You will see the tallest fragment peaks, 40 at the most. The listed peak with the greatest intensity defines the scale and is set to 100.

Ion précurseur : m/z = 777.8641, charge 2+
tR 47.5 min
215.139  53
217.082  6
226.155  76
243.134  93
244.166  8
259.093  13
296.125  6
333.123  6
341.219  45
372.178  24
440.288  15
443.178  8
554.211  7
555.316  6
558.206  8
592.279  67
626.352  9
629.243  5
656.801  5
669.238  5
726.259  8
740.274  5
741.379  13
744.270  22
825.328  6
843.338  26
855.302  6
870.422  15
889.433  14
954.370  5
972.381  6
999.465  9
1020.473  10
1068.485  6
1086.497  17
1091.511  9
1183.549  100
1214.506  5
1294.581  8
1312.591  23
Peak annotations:
215.139  a2
217.082  internal SE
226.155  y2-H2O
243.134  b2
244.166  y2
259.093  internal EE
341.219  y3
372.178  b3
440.288  y4
443.178  internal EEPS
555.316  y5
558.206  internal PSEED
592.279  y11++
626.352  y6
629.243  internal PSEEDA
656.801  y12++
741.379  y7
870.422  y8
999.465  y9
1068.485  y10-H2O
1086.497  y10
1183.549  y11
1214.506  b11
1294.581  y12-H2O
1312.591  y12
Putative peptide: IEEPSEEDADVPKP
Confidence: 99%
Other contenders: none in contention
Mods: none | Molecular formula: C66H103N15O28 | Calculated monoisotopic mass: 1553.7097 Da | Mass error: +2.5 ppm | Explained intensity: 82% | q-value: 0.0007 | Peptide ends: one end was not made by the enzyme | Residues whose order the peaks leave open: I1-E2, K13-P14

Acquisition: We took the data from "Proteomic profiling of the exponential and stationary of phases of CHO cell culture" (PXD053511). The sample analysed here came from Cricetulus griseus. Sample conditions: strain: CHO-K1GS (non-antibody producing); material: cell pellet; medium: CD FortiCHO with 4 mM L-glutamine; treatment: cycloheximide before harvest; dose: 100 µg/ml for 5 min; time: 96 h (exponential phase). Cleavage enzyme: trypsin. MS2 spectra: HCD, acquired on Orbitrap Eclipse.